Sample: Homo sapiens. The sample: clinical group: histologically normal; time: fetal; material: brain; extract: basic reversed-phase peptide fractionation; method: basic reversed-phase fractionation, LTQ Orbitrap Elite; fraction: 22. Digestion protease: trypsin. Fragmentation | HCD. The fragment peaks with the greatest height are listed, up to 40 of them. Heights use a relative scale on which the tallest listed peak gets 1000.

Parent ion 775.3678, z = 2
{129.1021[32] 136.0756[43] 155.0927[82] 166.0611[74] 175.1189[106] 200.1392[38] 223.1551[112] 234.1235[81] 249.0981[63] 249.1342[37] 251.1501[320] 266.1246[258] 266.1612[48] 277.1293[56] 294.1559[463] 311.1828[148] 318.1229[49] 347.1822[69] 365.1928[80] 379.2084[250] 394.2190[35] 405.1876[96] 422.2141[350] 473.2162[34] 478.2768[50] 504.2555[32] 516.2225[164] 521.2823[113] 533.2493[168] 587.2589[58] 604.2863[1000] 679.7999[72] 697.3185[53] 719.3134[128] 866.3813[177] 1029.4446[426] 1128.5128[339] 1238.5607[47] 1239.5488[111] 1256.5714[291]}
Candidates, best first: {"[+43.0058]-LHQVYFDAPTC[+57.0215]R": 0.99}
Modified residues: carbamylation on the N-terminus and carbamidomethylation on C11; Calculated mass: 1548.7143 Da; Error: +4.3 ppm; Intensity explained: 77%; Protein match: Synaptophysin (SYP, P08247); Position in protein: 77-88
Peaks accounted for:
129.1021	a1
136.0756	immonium Y
175.1189	y1
266.1246	internal-HQ
266.1612	a2
294.1559	b2
318.1229	y2-NH3
365.1928	internal-HQV
394.2190	a3
405.1876	b3-NH3
422.2141	b3
504.2555	b4-NH3
516.2225	y4-NH3
521.2823	b4
533.2493	y4
587.2589	y5-NH3
604.2863	y5
679.7999	b11-NH3^2
697.3185	y11^2
719.3134	y6
866.3813	y7
1029.4446	y8
1128.5128	y9
1238.5607	y10-H2O
1239.5488	y10-NH3
1256.5714	y10